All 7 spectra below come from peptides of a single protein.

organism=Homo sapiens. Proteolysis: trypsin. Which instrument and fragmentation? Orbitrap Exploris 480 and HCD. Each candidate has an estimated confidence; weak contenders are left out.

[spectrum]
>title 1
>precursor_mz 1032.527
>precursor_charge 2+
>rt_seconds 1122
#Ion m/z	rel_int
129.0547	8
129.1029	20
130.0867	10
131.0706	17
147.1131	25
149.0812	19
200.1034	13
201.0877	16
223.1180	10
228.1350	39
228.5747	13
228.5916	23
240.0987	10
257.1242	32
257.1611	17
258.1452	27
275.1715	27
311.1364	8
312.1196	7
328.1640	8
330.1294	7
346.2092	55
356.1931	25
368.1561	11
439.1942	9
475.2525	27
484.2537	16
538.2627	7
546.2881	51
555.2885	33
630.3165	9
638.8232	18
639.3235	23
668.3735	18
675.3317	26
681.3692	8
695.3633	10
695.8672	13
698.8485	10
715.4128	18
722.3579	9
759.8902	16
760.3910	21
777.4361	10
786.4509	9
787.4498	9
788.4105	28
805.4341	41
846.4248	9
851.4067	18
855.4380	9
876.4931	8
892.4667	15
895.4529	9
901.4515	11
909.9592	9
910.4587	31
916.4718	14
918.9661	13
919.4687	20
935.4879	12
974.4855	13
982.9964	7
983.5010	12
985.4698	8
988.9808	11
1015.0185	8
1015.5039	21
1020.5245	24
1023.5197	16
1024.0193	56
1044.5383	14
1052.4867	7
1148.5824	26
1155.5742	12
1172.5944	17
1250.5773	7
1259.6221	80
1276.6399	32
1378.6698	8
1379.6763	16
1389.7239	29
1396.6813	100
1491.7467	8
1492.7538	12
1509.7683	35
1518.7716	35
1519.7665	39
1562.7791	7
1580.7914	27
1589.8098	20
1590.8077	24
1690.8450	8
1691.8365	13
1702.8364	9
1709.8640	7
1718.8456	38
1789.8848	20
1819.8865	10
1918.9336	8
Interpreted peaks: 147.11 [y1]; 275.17 [y2]; 346.21 [y3]; 475.25 [y4]; 546.29 [y5]; 675.33 [y6]; 788.41 [y7]; 916.47 [y8]; 1044.54 [y9]; 1172.59 [y10]; 1259.62 [y11]; 630.32 [y11++]; 1396.68 [y12]; 698.85 [y12++]; 1509.77 [y13]; 1580.79 [y14]; 918.97 [y16++]; 983.00 [y17++]; 228.14 [b2]; 356.19 [b3]; 484.25 [b4]; 555.29 [b5]; 668.37 [b6]; 805.43 [b7]; 892.47 [b8]; 1020.52 [b9]; 1148.58 [b10]; 1276.64 [b11]; 638.82 [b11++]; 1389.72 [b12]; 695.36 [b12++]; 1518.77 [b13]; 759.89 [b13++]; 1589.81 [b14]; 1718.85 [b15]; 1789.88 [b16]; 895.45 [b16++]; 129.10 [y1-H2O]; 130.09 [y1-NH3]; 257.16 [y2-H2O]; 258.15 [y2-NH3]; 1155.57 [y10-NH3]; 1378.67 [y12-H2O]; 1491.75 [y13-H2O]; 1492.75 [y13-NH3]; 1562.78 [y14-H2O]; 1690.85 [y15-H2O]; 1691.84 [y15-NH3]; 846.42 [y15-NH3++]; 1819.89 [y16-NH3]; 909.96 [y16-H2O++]; 910.46 [y16-NH3++]; 974.49 [y17-NH3++]; 538.26 [b5-NH3]; 851.41 [b15-NH3++]; 777.44 [a7]; 1023.52 [precursor-H2O++]; 1024.02 [precursor-NH3++]; 200.10 [internal QA]; 201.09 [internal EA]; 257.12 [internal QQ]; 312.12 [internal EAE-H2O]; 328.16 [internal QQA]; 330.13 [internal EAE]; 639.32 [b11++ M+1]; 695.87 [b12++ M+1]; 760.39 [b13++ M+1]; 919.47 [y16++ M+1]; 983.50 [y17++ M+1]; 1519.77 [b13 M+1]; 1590.81 [b14 M+1]
First choice: VQQQALHSQQQLEAEAQK
Estimated confidence: almost certain
Other candidates: nothing close

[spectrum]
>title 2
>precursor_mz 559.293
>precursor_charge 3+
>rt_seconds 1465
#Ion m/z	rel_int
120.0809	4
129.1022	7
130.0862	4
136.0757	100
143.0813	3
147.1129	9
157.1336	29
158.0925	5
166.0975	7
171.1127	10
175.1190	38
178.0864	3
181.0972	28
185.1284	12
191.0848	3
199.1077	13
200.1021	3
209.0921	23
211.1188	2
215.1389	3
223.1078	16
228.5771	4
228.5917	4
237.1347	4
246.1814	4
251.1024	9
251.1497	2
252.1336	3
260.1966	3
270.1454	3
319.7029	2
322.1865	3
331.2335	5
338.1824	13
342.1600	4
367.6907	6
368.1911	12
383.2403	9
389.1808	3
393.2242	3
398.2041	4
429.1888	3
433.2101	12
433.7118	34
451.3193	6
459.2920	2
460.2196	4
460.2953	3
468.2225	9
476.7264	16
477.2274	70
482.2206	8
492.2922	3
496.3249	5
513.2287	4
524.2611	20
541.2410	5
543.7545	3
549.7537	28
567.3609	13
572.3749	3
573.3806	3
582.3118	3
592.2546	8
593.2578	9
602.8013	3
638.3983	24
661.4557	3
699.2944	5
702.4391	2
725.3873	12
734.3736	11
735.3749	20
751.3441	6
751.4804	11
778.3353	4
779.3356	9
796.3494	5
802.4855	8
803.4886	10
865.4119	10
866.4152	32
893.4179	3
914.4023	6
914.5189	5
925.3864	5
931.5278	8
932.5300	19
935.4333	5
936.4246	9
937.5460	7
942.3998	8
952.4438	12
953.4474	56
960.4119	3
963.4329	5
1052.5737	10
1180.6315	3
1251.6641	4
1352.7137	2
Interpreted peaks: 147.11 [y1]; 246.18 [y2]; 383.24 [y3]; 496.32 [y4]; 567.36 [y5]; 638.40 [y6]; 319.70 [y6++]; 751.48 [y7]; 937.55 [y9]; 1052.57 [y10]; 1180.63 [y11]; 1251.66 [y12]; 1352.71 [y13]; 725.39 [y14++]; 796.35 [b8]; 925.39 [b9]; 129.10 [y1-H2O]; 130.09 [y1-NH3]; 582.31 [y11-NH3++]; 209.09 [b2-H2O]; 778.34 [b8-H2O]; 199.11 [a2]
First choice: EPPTAQDGELAALHVK
Estimated confidence: almost certain
Other candidates: nothing close

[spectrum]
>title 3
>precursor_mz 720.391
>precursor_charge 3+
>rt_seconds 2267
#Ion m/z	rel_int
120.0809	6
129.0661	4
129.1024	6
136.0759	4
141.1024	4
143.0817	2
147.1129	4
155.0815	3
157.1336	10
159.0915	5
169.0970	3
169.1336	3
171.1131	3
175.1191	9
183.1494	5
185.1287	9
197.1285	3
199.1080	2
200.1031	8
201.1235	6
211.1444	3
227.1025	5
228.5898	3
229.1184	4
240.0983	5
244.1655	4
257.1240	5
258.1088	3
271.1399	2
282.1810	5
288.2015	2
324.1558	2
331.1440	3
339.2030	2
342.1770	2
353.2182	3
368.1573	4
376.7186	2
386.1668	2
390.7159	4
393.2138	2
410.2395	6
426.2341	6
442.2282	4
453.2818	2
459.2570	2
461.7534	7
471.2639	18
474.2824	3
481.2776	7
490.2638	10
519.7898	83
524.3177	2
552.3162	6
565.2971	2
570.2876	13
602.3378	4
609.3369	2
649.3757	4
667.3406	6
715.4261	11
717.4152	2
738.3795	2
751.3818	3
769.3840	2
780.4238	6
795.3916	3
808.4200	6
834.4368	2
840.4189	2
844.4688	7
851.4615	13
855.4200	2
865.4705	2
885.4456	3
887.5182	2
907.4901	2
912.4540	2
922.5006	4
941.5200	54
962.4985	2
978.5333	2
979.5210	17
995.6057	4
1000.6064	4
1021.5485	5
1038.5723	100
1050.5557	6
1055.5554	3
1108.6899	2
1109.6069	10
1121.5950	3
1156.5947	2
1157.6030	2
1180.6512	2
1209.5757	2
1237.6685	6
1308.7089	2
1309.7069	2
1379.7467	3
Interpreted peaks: 175.12 [y1]; 288.20 [y2]; 474.28 [y3]; 602.34 [y4]; 715.43 [y5]; 844.47 [y6]; 941.52 [y7]; 471.26 [y7++]; 1038.57 [y8]; 519.79 [y8++]; 1109.61 [y9]; 1180.65 [y10]; 1237.67 [y11]; 1308.71 [y12]; 1379.75 [y13]; 185.13 [b2]; 442.23 [b4]; 570.29 [b5]; 667.34 [b6]; 780.42 [b7]; 851.46 [b8]; 922.50 [b9]; 979.52 [b10]; 1050.56 [b11]; 1121.60 [b12]; 1021.55 [y8-NH3]; 834.44 [b8-NH3]; 962.50 [b10-NH3]; 157.13 [a2]; 129.07 [internal AG]; 141.10 [internal AP-CO]; 143.08 [internal AA]; 169.10 [internal AP]; 183.15 [internal PL-CO]; 199.11 [internal PE-CO]; 200.10 [internal AAG]; 211.14 [internal PL]; 227.10 [internal PE]; 240.10 [internal EQ-H2O]; 257.12 [internal QQ]; 258.11 [internal EQ]; 271.14 [internal AAGA]; 282.18 [internal PLA]; 324.16 [internal PPE]; 339.20 [internal QPL]; 353.22 [internal PLAA]; 368.16 [internal EQQ-H2O]; 386.17 [internal EQQ]; 410.24 [internal QPLA]; 481.28 [internal PLAAGA]; 565.30 [internal PPELQ]; 751.38 [internal PPELQW]; 159.09 [imm. W]; 1309.71 [y12 M+1]
First choice: ALEQQPLAAGAAPPELQWLR
Estimated confidence: almost certain
Other candidates: nothing close

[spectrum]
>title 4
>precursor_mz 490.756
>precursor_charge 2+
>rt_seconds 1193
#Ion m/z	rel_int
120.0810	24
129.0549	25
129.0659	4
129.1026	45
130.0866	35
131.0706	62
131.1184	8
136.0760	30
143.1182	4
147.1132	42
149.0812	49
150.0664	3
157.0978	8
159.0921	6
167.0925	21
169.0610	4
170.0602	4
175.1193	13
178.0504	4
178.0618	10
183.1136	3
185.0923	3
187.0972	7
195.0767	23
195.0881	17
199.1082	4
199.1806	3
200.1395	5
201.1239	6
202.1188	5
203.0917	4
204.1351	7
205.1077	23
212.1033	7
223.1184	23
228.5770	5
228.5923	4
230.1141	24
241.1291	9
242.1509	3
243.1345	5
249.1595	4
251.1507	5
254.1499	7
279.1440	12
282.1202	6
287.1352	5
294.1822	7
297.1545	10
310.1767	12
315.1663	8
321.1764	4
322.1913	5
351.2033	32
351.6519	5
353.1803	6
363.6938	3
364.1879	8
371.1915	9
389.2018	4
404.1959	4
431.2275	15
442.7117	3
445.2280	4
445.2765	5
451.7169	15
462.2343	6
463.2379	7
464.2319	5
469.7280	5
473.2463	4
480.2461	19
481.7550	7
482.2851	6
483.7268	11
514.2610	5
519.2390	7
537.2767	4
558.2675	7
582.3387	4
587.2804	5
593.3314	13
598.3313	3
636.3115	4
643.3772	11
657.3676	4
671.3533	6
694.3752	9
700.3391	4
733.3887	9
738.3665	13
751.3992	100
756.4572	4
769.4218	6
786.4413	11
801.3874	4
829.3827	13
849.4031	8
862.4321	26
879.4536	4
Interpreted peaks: 147.11 [y1]; 294.18 [y2]; 351.20 [y3]; 480.25 [y4]; 593.33 [y5]; 694.38 [y6]; 751.40 [y7]; 879.45 [y8]; 230.11 [b2]; 287.14 [b3]; 129.10 [y1-H2O]; 130.09 [y1-NH3]; 462.23 [y4-H2O]; 733.39 [y7-H2O]; 862.43 [y8-NH3]; 431.23 [y8-H2O++]; 212.10 [b2-H2O]; 202.12 [a2]; 481.76 [precursor-H2O++]; 120.08 [imm. F]
First choice: TQGTLEGFK
Estimated confidence: almost certain
Other candidates: nothing close

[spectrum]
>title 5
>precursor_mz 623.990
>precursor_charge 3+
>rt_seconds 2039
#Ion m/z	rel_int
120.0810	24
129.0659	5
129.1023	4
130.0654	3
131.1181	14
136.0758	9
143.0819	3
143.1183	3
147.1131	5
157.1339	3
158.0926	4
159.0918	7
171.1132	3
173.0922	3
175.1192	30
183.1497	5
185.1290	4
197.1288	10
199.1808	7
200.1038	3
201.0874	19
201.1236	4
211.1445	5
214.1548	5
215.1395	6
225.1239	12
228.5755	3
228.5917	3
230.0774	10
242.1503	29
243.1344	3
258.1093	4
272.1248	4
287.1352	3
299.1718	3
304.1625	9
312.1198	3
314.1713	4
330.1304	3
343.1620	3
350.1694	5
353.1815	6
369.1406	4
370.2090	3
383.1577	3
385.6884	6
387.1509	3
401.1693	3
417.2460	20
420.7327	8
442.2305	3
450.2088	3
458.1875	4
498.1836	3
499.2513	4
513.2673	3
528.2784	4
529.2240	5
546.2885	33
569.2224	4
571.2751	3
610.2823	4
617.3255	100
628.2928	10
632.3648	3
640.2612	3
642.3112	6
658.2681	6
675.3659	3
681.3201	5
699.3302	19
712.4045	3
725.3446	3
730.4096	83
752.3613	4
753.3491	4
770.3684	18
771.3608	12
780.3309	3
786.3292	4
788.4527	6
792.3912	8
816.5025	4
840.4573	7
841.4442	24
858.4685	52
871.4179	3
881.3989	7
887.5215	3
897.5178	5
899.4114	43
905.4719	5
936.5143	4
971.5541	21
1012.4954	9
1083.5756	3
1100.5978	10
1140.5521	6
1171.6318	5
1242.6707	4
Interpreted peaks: 175.12 [y1]; 304.16 [y2]; 417.25 [y3]; 546.29 [y4]; 617.33 [y5]; 730.41 [y6]; 858.47 [y7]; 971.55 [y8]; 1100.60 [y9]; 1171.63 [y10]; 1242.67 [y11]; 242.15 [b2]; 299.17 [b3]; 370.21 [b4]; 499.25 [b5]; 628.29 [b6]; 699.33 [b7]; 770.37 [b8]; 899.41 [b9]; 1012.50 [b10]; 1140.55 [b11]; 158.09 [y1-NH3]; 287.14 [y2-NH3]; 528.28 [y4-H2O]; 712.40 [y6-H2O]; 840.46 [y7-H2O]; 841.44 [y7-NH3]; 420.73 [y7-H2O++]; 1083.58 [y9-NH3]; 225.12 [b2-NH3]; 353.18 [b4-NH3]; 610.28 [b6-H2O]; 681.32 [b7-H2O]; 752.36 [b8-H2O]; 753.35 [b8-NH3]; 881.40 [b9-H2O]; 214.15 [a2]; 871.42 [a9]; 129.07 [internal GA]; 143.08 [internal AA]; 157.13 [internal LA-CO]; 173.09 [internal AE-CO]; 185.13 [internal LA]; 201.09 [internal AE]; 215.14 [internal EL-CO]; 243.13 [internal EL]; 258.11 [internal GAE]; 272.12 [internal EAA]; 312.12 [internal AEE-H2O]; 314.17 [internal AEL]; 330.13 [internal AEE]; 387.15 [internal GAEE]; 401.17 [internal AEEA]; 442.23 [internal AELQ]
First choice: LQGAEEAAELQLAELER
Estimated confidence: almost certain
Other candidates: nothing close

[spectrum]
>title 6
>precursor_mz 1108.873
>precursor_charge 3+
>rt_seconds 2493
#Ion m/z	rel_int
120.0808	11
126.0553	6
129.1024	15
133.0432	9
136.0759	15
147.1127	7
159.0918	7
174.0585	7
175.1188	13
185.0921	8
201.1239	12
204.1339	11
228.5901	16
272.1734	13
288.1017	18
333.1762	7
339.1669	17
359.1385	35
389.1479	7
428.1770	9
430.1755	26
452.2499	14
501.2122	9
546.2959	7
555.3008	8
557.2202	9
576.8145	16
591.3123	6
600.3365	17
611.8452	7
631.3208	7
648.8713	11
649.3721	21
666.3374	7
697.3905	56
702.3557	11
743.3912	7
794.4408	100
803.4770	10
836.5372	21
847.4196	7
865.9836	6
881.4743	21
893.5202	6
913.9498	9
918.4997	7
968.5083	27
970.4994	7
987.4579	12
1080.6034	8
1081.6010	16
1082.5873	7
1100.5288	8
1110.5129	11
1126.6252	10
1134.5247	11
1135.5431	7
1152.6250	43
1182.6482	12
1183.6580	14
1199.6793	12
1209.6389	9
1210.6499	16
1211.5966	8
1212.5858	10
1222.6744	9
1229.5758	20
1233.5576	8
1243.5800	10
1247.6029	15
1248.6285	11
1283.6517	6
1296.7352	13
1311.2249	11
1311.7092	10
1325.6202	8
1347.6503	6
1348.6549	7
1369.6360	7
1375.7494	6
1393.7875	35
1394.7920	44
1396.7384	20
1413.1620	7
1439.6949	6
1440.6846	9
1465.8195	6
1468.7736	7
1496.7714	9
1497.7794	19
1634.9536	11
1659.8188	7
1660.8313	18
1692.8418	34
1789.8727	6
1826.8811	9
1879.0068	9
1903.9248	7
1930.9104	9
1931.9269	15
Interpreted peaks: 147.11 [y1]; 204.13 [y2]; 333.18 [y3]; 600.34 [y6]; 697.39 [y7]; 794.44 [y8]; 881.47 [y9]; 968.51 [y10]; 1081.60 [y11]; 1182.65 [y12]; 743.39 [b7]; 987.46 [b9]; 1134.52 [b10]; 1247.60 [b11]; 1348.65 [b12]; 129.10 [y1-H2O]; 591.31 [internal PPPGLE]; 120.08 [imm. F]; 1183.66 [y12 M+1]
First choice: TAVEKDVEDFITTSFDSQETLSSPPPGLEGK
Estimated confidence: almost certain
Other candidates: nothing close
Probably mixed in: EVC[+57.0215]WEQQLRPGGPGPPAAPPPALDALSPFLR [z=3] - 175.12 [y1]; 389.15 [b3]; 803.48 [y7]; 918.50 [y8]; 1199.68 [y11]; 1229.58 [b9]; 1296.74 [y12]; 1393.79 [y13]; 1930.91 [b18]

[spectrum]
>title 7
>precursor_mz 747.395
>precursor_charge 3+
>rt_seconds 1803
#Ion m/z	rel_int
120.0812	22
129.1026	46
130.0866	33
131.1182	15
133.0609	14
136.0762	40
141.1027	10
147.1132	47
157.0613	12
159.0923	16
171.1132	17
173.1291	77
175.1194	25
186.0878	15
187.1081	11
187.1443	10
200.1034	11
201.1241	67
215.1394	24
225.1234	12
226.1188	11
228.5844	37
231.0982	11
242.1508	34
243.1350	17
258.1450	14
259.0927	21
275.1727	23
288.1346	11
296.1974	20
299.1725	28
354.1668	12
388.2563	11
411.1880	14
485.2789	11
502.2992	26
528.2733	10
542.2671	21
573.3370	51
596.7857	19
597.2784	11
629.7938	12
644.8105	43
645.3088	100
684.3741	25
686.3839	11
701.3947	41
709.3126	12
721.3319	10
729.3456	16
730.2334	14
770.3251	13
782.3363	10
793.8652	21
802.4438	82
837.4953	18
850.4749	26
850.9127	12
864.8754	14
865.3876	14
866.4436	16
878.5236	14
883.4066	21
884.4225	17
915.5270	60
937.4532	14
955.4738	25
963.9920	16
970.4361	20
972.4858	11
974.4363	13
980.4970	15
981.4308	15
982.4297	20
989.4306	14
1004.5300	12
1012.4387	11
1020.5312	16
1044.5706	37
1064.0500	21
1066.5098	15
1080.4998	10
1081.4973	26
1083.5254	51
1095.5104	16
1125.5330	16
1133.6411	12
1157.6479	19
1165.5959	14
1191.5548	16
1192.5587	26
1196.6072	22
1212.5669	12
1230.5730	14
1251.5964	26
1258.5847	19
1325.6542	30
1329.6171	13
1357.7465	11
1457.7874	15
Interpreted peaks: 147.11 [y1]; 275.17 [y2]; 388.26 [y3]; 502.30 [y4]; 573.34 [y5]; 701.39 [y6]; 802.44 [y7]; 915.53 [y8]; 1044.57 [y9]; 1157.65 [y10]; 1457.79 [y13]; 963.99 [y17++]; 1020.53 [y18++]; 1064.05 [y19++]; 201.12 [b2]; 884.42 [b8]; 955.47 [b9]; 1083.53 [b10]; 542.27 [b10++]; 1196.61 [b11]; 1325.65 [b12]; 129.10 [y1-H2O]; 130.09 [y1-NH3]; 258.15 [y2-NH3]; 684.37 [y6-NH3]; 296.20 [b3-H2O]; 937.45 [b9-H2O]; 1066.51 [b10-NH3]; 173.13 [a2]; 186.09 [internal AN]; 187.14 [internal LT-CO]; 200.10 [internal AQ]; 215.14 [internal LT]; 225.12 [internal LE-H2O]; 242.15 [internal QL]; 243.14 [internal LE]; 299.17 [internal ANL]
First choice: LSLSNMHTAQLELTQANLQK
Estimated confidence: almost certain
Other candidates: nothing close

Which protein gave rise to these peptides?
Pericentrin (PCNT, O95613).